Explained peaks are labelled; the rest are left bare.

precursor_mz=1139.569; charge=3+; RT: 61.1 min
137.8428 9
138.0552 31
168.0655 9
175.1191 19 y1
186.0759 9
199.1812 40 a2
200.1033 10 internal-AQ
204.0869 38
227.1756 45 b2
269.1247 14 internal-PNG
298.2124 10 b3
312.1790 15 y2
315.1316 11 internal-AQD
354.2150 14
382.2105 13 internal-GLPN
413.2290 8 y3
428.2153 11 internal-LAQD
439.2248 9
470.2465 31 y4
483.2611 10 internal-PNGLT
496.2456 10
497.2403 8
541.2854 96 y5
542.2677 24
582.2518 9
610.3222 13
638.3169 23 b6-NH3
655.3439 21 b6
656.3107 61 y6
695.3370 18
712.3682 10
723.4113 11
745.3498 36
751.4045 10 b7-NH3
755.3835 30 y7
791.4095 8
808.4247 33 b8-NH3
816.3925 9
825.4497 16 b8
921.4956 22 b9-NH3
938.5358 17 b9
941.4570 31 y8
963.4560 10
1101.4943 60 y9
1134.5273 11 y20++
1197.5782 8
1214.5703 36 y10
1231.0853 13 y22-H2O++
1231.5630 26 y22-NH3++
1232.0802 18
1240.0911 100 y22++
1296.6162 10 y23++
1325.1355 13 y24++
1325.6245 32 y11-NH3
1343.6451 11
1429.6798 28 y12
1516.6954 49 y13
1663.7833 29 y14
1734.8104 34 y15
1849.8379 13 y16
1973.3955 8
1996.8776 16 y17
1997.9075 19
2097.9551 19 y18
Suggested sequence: ILAQDNLGLPNGLTFDAFSSQLC[+57.0215]WVDAGTHR
Confidence: 99%
Modifications: carbamidomethylation on C23 | Formula: C151H230N42O47S | Theoretical neutral mass: 3415.6619 Da | Bonds covered: 24 of 30 | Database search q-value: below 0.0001 | Protein: Nidogen-1 (Nid1, P10493)

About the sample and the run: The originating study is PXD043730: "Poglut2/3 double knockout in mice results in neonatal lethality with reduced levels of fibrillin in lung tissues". Source organism: Mus musculus. The proteins had been digested by trypsin. The mass spectrometer used was Q Exactive, with HCD as the fragmentation method.